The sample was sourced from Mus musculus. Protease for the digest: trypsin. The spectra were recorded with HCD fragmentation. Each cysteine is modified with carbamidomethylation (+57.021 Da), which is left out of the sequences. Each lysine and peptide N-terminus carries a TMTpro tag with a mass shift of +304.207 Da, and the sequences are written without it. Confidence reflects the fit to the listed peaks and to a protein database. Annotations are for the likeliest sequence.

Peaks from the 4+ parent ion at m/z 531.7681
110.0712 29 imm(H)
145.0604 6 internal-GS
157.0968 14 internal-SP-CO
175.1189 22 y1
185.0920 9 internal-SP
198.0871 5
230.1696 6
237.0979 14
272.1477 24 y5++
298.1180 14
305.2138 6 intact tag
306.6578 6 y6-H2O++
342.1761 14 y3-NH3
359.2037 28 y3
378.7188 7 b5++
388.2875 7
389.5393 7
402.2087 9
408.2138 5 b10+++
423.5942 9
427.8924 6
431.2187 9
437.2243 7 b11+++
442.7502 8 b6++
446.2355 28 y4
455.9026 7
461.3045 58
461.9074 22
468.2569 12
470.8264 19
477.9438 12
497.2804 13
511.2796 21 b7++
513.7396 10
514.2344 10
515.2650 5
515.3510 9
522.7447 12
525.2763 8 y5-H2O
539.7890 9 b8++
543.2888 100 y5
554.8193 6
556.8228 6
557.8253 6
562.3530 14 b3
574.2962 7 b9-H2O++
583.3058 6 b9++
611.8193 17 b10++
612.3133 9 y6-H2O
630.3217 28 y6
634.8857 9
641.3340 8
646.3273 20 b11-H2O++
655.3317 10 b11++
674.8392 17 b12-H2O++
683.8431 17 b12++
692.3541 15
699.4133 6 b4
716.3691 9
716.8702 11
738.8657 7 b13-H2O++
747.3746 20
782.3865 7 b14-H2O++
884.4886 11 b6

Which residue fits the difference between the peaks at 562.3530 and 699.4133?
A gap of 137.0603 fits histidine (H), residue mass 137.0589.

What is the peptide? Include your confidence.
- SLGHGQHGSGSGQSPSPSR [firm, 99%]

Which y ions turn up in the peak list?
y1, y3, y4, y5 and y6.

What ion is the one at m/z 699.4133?
For m/z 699.4133, the assignment is b4: the first 4 residues (SLGH), charge 1+.

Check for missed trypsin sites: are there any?
Missed cleavages: none.

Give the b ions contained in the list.
b3, b4, b5, b6, b7, b8, b9, b10, b11 and b12.